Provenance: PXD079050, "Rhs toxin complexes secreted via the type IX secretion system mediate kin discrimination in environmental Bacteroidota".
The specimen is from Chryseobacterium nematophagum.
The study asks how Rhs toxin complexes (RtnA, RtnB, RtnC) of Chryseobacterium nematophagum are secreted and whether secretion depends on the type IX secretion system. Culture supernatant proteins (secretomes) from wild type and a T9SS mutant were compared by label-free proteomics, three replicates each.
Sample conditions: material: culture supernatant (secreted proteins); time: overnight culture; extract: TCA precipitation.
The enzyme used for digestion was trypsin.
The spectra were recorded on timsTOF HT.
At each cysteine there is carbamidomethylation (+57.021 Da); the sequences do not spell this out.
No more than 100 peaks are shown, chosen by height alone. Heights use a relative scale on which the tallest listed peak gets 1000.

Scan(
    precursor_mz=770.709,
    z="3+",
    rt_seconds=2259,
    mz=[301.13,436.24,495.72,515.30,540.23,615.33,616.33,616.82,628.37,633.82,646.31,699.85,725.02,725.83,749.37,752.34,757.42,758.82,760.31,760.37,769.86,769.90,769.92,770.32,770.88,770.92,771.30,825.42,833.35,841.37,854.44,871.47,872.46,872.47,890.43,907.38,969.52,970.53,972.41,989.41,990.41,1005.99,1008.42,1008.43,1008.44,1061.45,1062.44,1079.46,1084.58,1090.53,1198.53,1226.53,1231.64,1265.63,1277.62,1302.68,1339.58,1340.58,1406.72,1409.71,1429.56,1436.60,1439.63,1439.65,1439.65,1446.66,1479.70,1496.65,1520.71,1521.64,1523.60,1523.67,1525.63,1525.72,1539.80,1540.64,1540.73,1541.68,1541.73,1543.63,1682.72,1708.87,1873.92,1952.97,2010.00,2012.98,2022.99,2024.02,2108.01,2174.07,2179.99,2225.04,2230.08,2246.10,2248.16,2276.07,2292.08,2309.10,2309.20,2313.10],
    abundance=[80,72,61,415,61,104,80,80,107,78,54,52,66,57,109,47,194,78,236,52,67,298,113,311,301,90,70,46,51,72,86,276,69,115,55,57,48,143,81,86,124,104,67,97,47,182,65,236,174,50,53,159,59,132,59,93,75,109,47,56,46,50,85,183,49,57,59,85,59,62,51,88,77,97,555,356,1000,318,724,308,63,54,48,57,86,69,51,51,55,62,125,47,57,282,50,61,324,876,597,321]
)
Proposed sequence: HYGPM[Oxidation]GTFTAFNVNEIPKDR
How sure: confident, 99%
Modifications: oxidation on M5 | Formula: C103H152N28O31S | Calculated mass: 2309.0899 Da | Share of listed intensity explained: 27% | Backbone bonds with an ion: 14 of 19 | Source protein: Endonuclease/exonuclease/phosphatase family protein (D1632_04485, A0A3M7LFZ3) | Organism: Chryseobacterium nematophagum | Neutral mass: 2309.105 Da | Order taken from the database: P4-M5, G6-T7, P17-R20
Ions assigned: b2 = 301.13, y7²⁺ = 436.24, b9-H2O²⁺ = 495.72, y4 = 515.30, b10²⁺ = 540.23, y5 = 628.37, y19³⁺ = 725.02, precursor-CH4SO³⁺ = 749.37, y6 = 757.42, b7 = 760.31, b15-NH3²⁺ = 833.35, y7-NH3 = 854.44, y7 = 871.47, y7 isotope = 872.47, b8 = 907.38, y8 = 970.53, b9-H2O = 990.41, b9 = 1008.42, b10-H2O = 1061.45, b10 = 1079.46, y9 = 1084.58, a11 = 1198.53, b11 = 1226.53, y10 = 1231.64, y11 = 1302.68, b12 = 1340.58, b13 = 1439.65, b15 = 1682.72, y15 = 1708.87, y17 = 1952.97, y18 = 2010.00